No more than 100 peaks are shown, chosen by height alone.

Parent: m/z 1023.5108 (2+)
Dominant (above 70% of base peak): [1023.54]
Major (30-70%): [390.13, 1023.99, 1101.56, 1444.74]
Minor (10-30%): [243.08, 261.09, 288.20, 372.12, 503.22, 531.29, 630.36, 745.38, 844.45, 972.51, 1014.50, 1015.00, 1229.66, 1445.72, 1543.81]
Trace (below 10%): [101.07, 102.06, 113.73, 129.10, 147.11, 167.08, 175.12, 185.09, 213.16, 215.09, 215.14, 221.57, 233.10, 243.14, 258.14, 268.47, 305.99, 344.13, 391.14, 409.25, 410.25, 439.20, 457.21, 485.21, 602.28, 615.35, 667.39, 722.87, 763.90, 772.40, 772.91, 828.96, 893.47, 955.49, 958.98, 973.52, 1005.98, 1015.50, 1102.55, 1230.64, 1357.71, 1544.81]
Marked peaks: 175.12 y1+ +R | 288.20 y2+ +L | 531.29 y4+ +NE | 630.36 y5+ +V | 745.38 y6+ +D | 844.45 y7+ +V | 972.51 y8+ +Q | 1101.56 y9+ +E | 1229.66 y10+ +K | 1357.71 y11+ +Q | 1444.74 y12+ +S | 722.87 y12++ | 1543.81 y13+ +V | 772.40 y13++ | 828.96 y14++ +I | 893.47 y15++ +E | 958.98 y16++ +M | 261.09 b2+ +EM | 390.13 b3+ +E | 503.22 b4+ +I | 602.28 b5+ +V | 955.49 y8-NH3+ | 763.90 y13-NH3++ | 243.08 b2-H2O+ | 372.12 b3-H2O+ | 485.21 b4-H2O+ | 102.06 a1+ | 233.10 a2+ | 1014.50 prec-H2O++ | 1015.00 prec-NH3++ | 213.16 internal IV | 215.14 internal EI-CO | 243.14 internal EI | 258.14 internal KE | 101.07 Q immonium | 391.14 b3+ isotope | 1015.50 prec-NH3++ isotope | 1102.55 y9+ isotope | 1544.81 y13+ isotope
Top candidate: EMEIVSQKEQVDVNELR (99%)
Modifications: none
Observed mass: 2045.007 Da
Order not shown by the fragments: N14-E15

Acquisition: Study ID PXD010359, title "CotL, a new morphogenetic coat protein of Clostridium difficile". The biological material was derived from Clostridioides difficile 630. Sample conditions: strain: 630; material: spores; extract: total spore proteins, urea 8 M. Peptides were generated by digestion with trypsin. Instrument: Q Exactive HF, HCD.